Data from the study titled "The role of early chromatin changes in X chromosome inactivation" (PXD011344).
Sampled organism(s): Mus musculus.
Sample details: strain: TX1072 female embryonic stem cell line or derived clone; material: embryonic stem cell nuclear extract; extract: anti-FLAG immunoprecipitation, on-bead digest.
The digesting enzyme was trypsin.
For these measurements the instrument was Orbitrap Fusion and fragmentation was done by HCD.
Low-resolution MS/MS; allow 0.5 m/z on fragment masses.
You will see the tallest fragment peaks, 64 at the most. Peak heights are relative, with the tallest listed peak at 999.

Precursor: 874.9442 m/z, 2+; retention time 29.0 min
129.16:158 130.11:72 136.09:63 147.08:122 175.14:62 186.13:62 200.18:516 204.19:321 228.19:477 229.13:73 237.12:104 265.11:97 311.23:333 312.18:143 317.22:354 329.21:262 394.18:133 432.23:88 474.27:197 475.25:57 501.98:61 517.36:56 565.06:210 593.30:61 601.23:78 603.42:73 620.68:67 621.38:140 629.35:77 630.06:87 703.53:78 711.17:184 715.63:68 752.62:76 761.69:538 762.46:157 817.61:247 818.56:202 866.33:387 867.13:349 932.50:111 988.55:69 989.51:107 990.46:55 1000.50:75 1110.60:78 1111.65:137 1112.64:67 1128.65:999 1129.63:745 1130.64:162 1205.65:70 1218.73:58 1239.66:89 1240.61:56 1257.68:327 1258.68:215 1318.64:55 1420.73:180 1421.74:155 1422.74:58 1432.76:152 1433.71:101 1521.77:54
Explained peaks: nothing assigned
Matches: no peptide assigned
Observed mass: 1747.874 Da